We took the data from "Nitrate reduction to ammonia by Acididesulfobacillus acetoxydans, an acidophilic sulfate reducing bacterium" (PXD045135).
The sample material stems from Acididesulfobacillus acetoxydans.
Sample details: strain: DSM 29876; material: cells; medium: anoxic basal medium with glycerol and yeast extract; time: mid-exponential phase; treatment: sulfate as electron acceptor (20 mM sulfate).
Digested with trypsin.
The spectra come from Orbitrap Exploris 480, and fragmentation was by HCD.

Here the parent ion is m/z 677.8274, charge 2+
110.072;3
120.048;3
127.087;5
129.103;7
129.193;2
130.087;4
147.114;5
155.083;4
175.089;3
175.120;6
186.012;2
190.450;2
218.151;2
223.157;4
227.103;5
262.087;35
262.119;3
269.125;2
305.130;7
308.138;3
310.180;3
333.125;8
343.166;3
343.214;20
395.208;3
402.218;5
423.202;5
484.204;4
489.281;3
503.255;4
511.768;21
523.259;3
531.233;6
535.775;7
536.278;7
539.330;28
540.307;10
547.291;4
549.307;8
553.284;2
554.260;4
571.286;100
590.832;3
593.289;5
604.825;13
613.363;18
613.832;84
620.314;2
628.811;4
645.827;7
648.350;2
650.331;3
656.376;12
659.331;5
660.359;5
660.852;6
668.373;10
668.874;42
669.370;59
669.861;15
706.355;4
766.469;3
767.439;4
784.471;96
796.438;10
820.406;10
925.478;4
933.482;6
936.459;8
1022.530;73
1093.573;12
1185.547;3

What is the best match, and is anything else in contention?
GGM(ox)APEQEPVPAR
Probability: 99%

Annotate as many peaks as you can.
1022.530: y9 | 262.087: b3 | 539.330: y5 | 511.768: y9^2+ | 343.214: y3 | 1093.573: y10 | 796.438: y7 | 668.373: y6 | 333.125: b4 | 645.827: precursor-CH4SO^2+ | 305.130: a4 | 175.120: y1 | 503.255: y9-NH3^2+ | 484.204: internal PEQE | 547.291: y10^2+ | 925.478: y8 | 269.125: b4-CH4SO

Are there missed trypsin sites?
No missed cleavages.

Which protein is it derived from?
DNA polymerase I (polA, A0A8S0WPX1), residues 343 to 355.